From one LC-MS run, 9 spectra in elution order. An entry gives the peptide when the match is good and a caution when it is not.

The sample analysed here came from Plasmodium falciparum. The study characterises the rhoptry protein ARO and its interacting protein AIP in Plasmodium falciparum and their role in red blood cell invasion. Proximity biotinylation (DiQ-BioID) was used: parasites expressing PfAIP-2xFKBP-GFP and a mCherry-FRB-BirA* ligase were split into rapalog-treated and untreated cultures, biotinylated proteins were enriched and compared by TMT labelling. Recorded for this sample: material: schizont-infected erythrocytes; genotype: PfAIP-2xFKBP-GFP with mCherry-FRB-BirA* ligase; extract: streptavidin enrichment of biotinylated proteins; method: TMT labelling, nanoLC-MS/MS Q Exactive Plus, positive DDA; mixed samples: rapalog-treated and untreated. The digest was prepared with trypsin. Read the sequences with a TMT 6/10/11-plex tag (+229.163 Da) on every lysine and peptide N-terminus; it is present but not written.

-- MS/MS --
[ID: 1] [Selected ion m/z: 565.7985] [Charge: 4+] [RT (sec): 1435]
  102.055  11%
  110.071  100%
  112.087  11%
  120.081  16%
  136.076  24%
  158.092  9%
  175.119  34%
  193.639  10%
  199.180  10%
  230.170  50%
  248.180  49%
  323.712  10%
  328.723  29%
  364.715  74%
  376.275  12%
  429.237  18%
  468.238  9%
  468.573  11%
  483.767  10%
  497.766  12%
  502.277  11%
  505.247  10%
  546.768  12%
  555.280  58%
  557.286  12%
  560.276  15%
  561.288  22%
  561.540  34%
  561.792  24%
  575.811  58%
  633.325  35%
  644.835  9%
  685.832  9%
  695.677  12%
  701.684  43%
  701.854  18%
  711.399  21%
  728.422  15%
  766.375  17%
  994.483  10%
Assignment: RLNDEHDFNNEKNR selected as M+1 (very high, 99%)
Mods: only the fixed ones
Intensity explained: 74%
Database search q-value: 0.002
Observed mass: 2259.165 Da (M+1 peak)
Matched peaks: 175.12 = y1; 323.71 = y3++; 502.28 = y6++; 575.81 = y7++; 633.33 = y8++; 701.85 = y9++; 468.24 = y9+++; 766.38 = y10++; 193.64 = b1++; 728.42 = b4; 364.72 = b4++; 429.24 = b5++; 497.77 = b6++; 555.28 = b7++; 685.83 = b9++; 158.09 = y1-NH3; 711.40 = b4-NH3; 546.77 = b7-NH3++; 561.29 = precursor-NH3++++; 102.06 = immonium E; 110.07 = immonium H; 112.09 = immonium R-NH3; 120.08 = immonium F; 230.17 = tag ion; 468.57 = y9+++ isotope; 561.54 = precursor-NH3++++ isotope; 561.79 = precursor-NH3++++ 2nd isotope

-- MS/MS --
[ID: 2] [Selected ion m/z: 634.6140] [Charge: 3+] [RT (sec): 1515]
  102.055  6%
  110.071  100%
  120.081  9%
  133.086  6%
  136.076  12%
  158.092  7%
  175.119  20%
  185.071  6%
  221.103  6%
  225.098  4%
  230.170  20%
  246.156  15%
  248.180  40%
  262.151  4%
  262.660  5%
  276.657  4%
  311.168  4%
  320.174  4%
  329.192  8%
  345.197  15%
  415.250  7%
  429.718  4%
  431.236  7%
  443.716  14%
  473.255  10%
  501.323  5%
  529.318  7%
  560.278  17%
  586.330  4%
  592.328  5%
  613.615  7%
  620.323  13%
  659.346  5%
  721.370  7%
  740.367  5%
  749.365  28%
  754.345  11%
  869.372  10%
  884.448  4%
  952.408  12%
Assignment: N[Deamidated]GAFEHM[Oxidation]N[Deamidated]NNTYSR (high, 90%)
Mods: deamidation on N1, oxidation on M7 and deamidation on N8
Mass error: -0.6 ppm
Intensity explained: 63%
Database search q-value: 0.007
Observed mass: 1900.820 Da
Matched peaks: 175.12 = y1; 262.15 = y2; 754.35 = y6; 869.37 = y7; 345.20 = b1; 473.26 = b3; 620.32 = b4; 749.37 = b5; 443.72 = b6++; 158.09 = y1-NH3; 952.41 = y8-CH4SO; 592.33 = a4; 721.37 = a5; 102.06 = immonium E; 110.07 = immonium H; 120.08 = immonium F; 136.08 = immonium Y; 230.17 = tag ion

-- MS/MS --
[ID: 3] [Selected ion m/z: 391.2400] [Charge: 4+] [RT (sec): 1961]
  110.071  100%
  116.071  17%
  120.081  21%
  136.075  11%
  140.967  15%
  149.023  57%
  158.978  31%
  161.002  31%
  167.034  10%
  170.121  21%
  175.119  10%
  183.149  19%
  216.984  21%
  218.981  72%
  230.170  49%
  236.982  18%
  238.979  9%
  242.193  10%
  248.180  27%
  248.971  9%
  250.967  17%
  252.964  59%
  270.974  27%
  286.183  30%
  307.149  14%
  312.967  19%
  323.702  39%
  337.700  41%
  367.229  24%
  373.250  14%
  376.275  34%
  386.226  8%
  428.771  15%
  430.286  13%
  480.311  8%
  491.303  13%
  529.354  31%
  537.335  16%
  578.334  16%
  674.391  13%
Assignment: HIGHPLVSDK selected as M+1 (very high, 99%)
Mods: only the fixed ones
Intensity explained: 32%
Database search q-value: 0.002
Observed mass: 1560.931 Da (M+1 peak)
Matched peaks: 376.28 = y1; 491.30 = y2; 578.33 = y3; 367.23 = b1; 480.31 = b2; 537.34 = b3; 674.39 = b4; 337.70 = b4++; 386.23 = b5++; 110.07 = immonium H; 230.17 = tag ion

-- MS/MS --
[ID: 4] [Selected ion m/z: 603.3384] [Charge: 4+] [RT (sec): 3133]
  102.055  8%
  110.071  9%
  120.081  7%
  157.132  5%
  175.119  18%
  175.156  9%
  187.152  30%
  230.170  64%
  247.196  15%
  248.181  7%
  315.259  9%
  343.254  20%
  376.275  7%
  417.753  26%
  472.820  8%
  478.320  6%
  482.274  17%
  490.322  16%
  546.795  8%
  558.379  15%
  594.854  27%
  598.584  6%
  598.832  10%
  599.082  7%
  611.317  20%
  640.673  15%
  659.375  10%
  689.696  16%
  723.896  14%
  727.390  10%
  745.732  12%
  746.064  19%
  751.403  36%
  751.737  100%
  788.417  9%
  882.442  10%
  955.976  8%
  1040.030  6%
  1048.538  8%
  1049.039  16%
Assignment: LFPKEDEEESNKTR selected as M+1 (very high, 99%)
Mods: only the fixed ones
Intensity explained: 51%
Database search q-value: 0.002
Observed mass: 2409.324 Da (M+1 peak)
Matched peaks: 175.12 = y1; 417.75 = y5++; 482.27 = y6++; 546.80 = y7++; 611.32 = y8++; 640.67 = y12+++; 689.70 = y13+++; 343.25 = b1; 490.32 = b2; 472.82 = b4++; 594.85 = b6++; 659.38 = b7++; 723.90 = b8++; 788.42 = b9++; 315.26 = a1; 598.58 = precursor-H2O++++; 598.83 = precursor-NH3++++; 102.06 = immonium E; 120.08 = immonium F; 230.17 = tag ion; 599.08 = precursor-NH3++++ isotope

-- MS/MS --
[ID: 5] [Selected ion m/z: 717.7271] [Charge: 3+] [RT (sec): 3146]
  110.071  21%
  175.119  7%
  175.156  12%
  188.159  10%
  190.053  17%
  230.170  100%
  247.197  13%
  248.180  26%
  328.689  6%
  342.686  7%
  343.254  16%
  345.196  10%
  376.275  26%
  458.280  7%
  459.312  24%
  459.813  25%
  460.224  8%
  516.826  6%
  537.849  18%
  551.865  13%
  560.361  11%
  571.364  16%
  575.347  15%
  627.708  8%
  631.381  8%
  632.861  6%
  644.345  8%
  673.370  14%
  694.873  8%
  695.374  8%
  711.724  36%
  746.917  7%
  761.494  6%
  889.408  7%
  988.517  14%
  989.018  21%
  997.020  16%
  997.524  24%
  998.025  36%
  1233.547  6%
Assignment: DDSNIDLDDKPSK selected as M+2 (high, 90%)
Mods: only the fixed ones
Intensity explained: 34%
Observed mass: 2150.159 Da (M+2 peak)
Matched peaks: 376.28 = y1; 560.36 = y3; 459.31 = y4++; 516.83 = y5++; 345.20 = b1; 460.22 = b2; 889.41 = b6; 230.17 = tag ion; 459.81 = y4++ isotope

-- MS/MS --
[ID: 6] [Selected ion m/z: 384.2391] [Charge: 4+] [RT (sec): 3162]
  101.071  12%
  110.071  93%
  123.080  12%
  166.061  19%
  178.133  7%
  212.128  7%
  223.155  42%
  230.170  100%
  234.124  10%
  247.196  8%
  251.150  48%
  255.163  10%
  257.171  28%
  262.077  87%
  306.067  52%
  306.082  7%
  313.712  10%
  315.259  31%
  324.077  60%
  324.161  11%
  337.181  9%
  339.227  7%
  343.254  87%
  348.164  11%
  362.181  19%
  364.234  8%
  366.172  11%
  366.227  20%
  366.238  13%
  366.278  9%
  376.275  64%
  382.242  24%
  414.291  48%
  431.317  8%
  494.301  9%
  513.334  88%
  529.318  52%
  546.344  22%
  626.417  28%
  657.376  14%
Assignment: IADQIHIHK selected as M+1 (very high, 99%)
Mods: only the fixed ones
Intensity explained: 66%
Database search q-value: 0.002
Observed mass: 1532.927 Da (M+1 peak)
Matched peaks: 376.28 = y1; 513.33 = y2; 257.17 = y2++; 626.42 = y3; 313.71 = y3++; 382.24 = y4++; 255.16 = y4+++; 343.25 = b1; 414.29 = b2; 529.32 = b3; 657.38 = b4; 494.30 = y6-NH3++; 315.26 = a1; 223.16 = int(IH-CO); 251.15 = int(IH); 364.23 = int(IHI); 101.07 = immonium Q; 110.07 = immonium H; 230.17 = tag ion

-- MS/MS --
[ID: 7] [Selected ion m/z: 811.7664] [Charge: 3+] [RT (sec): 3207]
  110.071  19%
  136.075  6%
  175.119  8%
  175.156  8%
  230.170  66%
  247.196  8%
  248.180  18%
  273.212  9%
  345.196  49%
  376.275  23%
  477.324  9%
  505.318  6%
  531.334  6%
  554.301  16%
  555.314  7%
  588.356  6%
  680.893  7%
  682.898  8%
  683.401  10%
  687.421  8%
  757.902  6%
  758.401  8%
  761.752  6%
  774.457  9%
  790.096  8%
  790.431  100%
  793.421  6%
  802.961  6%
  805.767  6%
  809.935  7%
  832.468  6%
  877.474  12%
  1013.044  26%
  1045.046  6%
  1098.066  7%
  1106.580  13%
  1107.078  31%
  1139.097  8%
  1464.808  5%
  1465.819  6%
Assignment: N[Deamidated]GSTSQVVKEEYM[Oxidation]EK (moderate, 65%) or other (very low, 35%)
Observed mass: 2432.277 Da
Matched peaks: 376.28 = y1; 505.32 = y2; 1045.05 = y14++; 345.20 = b1; 680.89 = b9++; 809.94 = b11++; 588.36 = y3-CH4SO; 1465.82 = y8-CH4SO; 1013.04 = y14-CH4SO++; 790.43 = precursor-CH4SO+++; 136.08 = immonium Y; 230.17 = tag ion

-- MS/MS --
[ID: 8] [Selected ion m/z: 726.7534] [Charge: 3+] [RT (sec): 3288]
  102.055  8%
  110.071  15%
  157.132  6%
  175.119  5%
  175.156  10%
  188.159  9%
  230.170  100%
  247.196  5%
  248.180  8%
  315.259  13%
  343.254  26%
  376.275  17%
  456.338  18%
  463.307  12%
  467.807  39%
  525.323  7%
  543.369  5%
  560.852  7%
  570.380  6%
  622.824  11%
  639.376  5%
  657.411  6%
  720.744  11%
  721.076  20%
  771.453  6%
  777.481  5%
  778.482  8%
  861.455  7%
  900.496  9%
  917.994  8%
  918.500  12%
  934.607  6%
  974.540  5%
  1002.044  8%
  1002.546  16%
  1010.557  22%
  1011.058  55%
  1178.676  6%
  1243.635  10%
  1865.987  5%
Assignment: LLSNNEVEDNKSK selected as M+1 (very high, 99%)
Mods: only the fixed ones
Intensity explained: 63%
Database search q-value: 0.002
Observed mass: 2177.238 Da (M+1 peak)
Matched peaks: 376.28 = y1; 463.31 = y2; 934.61 = y4; 467.81 = y4++; 525.32 = y5++; 1178.68 = y6; 639.38 = y7++; 861.46 = y11++; 917.99 = y12++; 343.25 = b1; 456.34 = b2; 543.37 = b3; 657.41 = b4; 771.45 = b5; 900.50 = b6; 1243.64 = b9; 315.26 = a1; 720.74 = precursor-NH3+++; 102.06 = immonium E; 230.17 = tag ion; 721.08 = precursor-NH3+++ isotope; 918.50 = y12++ isotope

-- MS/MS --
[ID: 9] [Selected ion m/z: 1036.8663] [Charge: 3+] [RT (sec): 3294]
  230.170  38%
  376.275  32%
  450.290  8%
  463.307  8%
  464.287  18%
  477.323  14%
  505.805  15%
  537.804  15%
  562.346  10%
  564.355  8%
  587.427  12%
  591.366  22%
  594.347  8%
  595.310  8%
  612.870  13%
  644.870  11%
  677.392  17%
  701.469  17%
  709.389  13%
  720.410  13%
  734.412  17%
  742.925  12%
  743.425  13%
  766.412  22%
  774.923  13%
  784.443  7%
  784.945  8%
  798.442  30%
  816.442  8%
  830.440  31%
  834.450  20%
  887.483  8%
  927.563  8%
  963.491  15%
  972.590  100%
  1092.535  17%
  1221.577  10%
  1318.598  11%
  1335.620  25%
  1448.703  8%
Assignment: KNPEM[Oxidation]LTENQINEEENENTK selected as M+1 (very high, 99%)
Mods: oxidation on M5
Intensity explained: 57%
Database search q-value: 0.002
Observed mass: 3107.577 Da (M+1 peak)
Matched peaks: 376.28 = y1; 477.32 = y2; 591.37 = y3; 720.41 = y4; 834.45 = y5; 963.49 = y6; 1092.54 = y7; 1221.58 = y8; 1335.62 = y9; 1448.70 = y10; 587.43 = b1; 701.47 = b2; 927.56 = b4; 464.29 = b4++; 537.80 = b5++; 594.35 = b6++; 644.87 = b7++; 709.39 = b8++; 766.41 = b9++; 830.44 = b10++; 816.44 = y5-H2O; 1318.60 = y9-NH3; 230.17 = tag ion